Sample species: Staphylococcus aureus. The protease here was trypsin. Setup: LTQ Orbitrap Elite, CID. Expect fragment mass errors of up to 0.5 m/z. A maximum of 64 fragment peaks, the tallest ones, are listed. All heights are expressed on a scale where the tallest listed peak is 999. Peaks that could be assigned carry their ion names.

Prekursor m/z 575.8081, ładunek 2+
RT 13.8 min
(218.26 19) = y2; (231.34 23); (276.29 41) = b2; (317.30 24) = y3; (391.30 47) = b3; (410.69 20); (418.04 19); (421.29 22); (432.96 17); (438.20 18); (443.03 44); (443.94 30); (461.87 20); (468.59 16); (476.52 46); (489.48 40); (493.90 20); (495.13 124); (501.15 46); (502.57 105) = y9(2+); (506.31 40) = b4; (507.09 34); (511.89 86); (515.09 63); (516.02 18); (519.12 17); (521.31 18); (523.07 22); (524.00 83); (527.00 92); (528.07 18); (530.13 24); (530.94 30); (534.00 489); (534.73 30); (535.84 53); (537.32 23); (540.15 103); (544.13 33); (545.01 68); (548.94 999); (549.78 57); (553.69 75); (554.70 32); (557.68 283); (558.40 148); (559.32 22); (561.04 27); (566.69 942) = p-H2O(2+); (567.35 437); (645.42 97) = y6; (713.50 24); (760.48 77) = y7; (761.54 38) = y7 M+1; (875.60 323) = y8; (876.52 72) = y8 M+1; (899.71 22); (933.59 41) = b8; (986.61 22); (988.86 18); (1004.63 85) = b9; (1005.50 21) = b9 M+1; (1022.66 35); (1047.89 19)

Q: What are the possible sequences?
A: FKDDAKEVAK (prob. 0.98)

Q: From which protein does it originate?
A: Translation initiation factor IF-2 (infB, P65133), residues 666 to 675.

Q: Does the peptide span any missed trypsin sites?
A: The missed-cleavage count is 2, with no cut after K2 and K6.

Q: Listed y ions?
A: y2, y3, y6, y7, y8 and y9.

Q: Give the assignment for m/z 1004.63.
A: Assignment for m/z 1004.63: b9, i.e. the first 9 residues (FKDDAKEVA), charge 1+.